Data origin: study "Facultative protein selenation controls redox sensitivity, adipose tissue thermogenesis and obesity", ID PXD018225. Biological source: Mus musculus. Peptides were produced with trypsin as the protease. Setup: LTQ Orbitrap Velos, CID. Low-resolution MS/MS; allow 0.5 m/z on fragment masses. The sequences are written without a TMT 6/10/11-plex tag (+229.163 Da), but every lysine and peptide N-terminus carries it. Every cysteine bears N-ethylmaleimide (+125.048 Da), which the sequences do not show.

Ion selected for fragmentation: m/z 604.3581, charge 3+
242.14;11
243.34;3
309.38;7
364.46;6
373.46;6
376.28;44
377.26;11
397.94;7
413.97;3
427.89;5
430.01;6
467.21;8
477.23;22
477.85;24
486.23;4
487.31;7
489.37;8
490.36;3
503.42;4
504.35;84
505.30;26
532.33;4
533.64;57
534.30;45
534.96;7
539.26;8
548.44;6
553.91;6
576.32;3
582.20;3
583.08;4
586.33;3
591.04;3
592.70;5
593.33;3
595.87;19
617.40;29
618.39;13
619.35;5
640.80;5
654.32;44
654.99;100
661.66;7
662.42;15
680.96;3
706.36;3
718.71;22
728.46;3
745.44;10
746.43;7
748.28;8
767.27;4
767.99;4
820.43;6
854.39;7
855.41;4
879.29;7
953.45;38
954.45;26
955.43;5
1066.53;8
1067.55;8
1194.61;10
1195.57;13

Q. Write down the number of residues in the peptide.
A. 11 residues.

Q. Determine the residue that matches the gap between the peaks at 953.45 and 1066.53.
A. The peaks are 113.08 apart, matching leucine or isoleucine (L/I) with residue mass 113.08.

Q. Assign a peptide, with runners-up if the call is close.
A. LEGPCVLQIQK (99%)

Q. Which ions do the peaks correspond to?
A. 309.38 y3^2+; 376.28 y1; 377.26 y1 isotope; 427.89 b5^2+; 430.01 y5^2+; 477.23 b6^2+; 487.31 y2-NH3; 504.35 y2; 505.30 y2 isotope; 533.64 b7^2+; 593.33 y7^2+; 617.40 y3; 618.39 y3 isotope; 654.32 b9^2+; 718.71 b10^2+; 728.46 y4-NH3; 745.44 y4; 854.39 b5; 855.41 b5 isotope; 953.45 b6; 954.45 b6 isotope; 1066.53 b7; 1194.61 b8

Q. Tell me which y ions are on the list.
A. y1, y2, y3, y4, y5 and y7.

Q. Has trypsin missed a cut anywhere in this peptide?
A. None.